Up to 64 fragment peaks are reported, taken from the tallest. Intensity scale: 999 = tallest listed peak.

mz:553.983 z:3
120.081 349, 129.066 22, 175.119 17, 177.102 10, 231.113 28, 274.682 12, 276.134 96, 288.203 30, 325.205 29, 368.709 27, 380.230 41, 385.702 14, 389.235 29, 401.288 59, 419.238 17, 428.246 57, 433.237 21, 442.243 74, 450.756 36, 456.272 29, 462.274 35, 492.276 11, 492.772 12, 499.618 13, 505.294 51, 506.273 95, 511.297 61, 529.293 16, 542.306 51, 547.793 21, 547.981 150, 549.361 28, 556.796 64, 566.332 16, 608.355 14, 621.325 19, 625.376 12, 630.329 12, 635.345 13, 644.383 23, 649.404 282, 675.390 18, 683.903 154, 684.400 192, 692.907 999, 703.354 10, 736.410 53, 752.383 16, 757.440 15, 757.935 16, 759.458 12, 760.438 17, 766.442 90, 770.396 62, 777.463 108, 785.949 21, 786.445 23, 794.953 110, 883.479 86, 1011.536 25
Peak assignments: imm. F = 120.081; b2 = 129.066; y1 = 175.119; y4 2+ = 274.682; b3 = 276.134; y2 = 288.203; y5 2+ = 325.205; y6-H2O 2+ = 380.230; b8 2+ = 385.702; y6 2+ = 389.235; y3 = 401.288; b9-H2O 2+ = 433.237; b9 2+ = 442.243; y12 3+ = 462.274; b10 2+ = 506.273; y13 3+ = 511.297; b5 = 529.293; b11-H2O 2+ = 547.793; parent-H2O 3+ = 547.981; b11 2+ = 556.796; y10 2+ = 566.332; internal PRPGSL = 608.355; b12-H2O 2+ = 621.325; b12 2+ = 630.329; y11 2+ = 644.383; y5 = 649.404; y12-H2O 2+ = 683.903; y12-NH3 2+ = 684.400; y12 2+ = 692.907; b8-H2O = 752.383; y13-H2O 2+ = 757.440; y13-NH3 2+ = 757.935; y6-H2O = 759.458; y6-NH3 = 760.438; y13 2+ = 766.442; b8 = 770.396; y6 = 777.463; y14-H2O 2+ = 785.949; y14-NH3 2+ = 786.445; y14 2+ = 794.953; b9 = 883.479; b10 = 1011.536
Candidate: AGFPRPGSLQTFLLR
Reliability: firm
Chemical formula: C77H122N22O19
Calculated monoisotopic mass: 1658.9257 Da
Matched intensity: 88%
Order taken from the database: P6-S8

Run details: The sample: run type: standard. The technique used to fragment the peptides was HCD. The sample consists of synthetic peptides.